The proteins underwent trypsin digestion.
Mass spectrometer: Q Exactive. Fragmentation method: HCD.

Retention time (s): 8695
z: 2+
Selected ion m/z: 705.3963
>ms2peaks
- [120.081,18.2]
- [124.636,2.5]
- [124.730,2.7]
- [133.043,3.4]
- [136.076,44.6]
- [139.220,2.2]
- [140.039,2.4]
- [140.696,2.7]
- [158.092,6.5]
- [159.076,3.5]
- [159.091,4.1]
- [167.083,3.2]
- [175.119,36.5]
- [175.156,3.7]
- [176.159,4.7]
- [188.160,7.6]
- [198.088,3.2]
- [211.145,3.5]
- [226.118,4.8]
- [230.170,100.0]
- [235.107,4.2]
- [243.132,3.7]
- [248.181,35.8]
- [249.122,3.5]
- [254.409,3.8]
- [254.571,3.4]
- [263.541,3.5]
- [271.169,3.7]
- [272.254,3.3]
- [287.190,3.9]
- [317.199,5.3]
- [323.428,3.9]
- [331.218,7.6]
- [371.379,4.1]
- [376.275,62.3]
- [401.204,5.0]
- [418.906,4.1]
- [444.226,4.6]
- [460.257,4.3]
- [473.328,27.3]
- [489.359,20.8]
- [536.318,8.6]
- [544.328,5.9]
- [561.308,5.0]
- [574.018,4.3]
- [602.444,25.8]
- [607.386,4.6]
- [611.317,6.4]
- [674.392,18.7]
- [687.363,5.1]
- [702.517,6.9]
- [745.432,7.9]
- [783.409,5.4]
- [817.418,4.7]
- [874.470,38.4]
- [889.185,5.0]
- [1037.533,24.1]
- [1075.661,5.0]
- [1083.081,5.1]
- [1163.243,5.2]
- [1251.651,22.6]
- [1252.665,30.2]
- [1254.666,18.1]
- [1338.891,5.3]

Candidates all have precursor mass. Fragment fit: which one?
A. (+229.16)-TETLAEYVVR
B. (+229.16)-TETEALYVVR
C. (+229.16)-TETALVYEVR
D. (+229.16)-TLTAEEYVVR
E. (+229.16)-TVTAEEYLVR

(+229.16)-TETLAEYVVR (A). Match counts for b and y ions: 9 for A, 7 for B, 5 for C, 6 for D and 2 for E.

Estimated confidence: 0.99
Matched peaks: tag ion 230.170, immonium Y 136.076, b6 874.470, y1 175.119, b7 1037.533, b4 674.392, y4 536.318, b5 745.432, b1 331.218, y1-NH3 158.092, b3 561.308, b2 460.257